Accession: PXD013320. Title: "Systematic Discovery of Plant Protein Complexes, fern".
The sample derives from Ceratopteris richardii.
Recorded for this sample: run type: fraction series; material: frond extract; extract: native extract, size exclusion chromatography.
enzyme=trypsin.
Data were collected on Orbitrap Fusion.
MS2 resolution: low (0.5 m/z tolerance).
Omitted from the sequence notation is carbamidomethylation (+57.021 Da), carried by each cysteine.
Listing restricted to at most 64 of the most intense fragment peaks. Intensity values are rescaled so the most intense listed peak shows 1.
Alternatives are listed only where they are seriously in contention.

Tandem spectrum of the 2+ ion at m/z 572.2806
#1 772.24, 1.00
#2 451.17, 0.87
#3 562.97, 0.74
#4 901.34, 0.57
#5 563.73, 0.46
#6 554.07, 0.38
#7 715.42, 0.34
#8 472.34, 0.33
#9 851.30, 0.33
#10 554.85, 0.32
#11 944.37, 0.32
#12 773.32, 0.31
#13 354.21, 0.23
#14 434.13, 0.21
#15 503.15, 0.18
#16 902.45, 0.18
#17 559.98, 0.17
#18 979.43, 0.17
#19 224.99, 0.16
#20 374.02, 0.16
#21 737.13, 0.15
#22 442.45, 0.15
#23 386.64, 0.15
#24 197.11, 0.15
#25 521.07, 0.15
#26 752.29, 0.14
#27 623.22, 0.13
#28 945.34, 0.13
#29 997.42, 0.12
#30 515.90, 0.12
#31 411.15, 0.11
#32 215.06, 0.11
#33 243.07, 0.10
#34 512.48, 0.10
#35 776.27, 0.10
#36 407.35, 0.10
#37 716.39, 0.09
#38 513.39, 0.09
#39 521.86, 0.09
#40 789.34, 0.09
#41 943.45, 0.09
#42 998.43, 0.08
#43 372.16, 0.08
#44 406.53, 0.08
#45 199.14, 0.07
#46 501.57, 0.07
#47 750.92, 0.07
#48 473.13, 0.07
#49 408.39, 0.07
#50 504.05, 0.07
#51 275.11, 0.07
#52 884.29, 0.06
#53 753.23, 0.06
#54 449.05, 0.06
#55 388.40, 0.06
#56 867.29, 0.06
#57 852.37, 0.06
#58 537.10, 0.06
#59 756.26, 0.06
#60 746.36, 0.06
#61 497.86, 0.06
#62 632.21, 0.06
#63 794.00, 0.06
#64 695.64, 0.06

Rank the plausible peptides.
EIEGPDEVQK
Assignment confidence: near certain
Not ruled out: -

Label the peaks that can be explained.
275.11: y2 +QK, 374.02: y3 +V, 503.15: y4 +E, 715.42: y6 +PD, 772.24: y7 +G, 386.64: y7(2+), 901.34: y8 +E, 451.17: y8(2+), 243.07: b2 +EI, 372.16: b3 +E, 997.42: b9, 884.29: y8-NH3, 224.99: b2-H2O, 411.15: b4-H2O, 623.22: b6-H2O, 752.29: b7-H2O, 851.30: b8-H2O, 215.06: a2, 562.97: precursor-H2O(2+), 504.05: y4+i, 716.39: y6+i, 773.32: y7+i, 852.37: b8-H2O+i, 902.45: y8+i, 998.43: b9+i

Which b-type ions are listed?
b2, b3 and b9.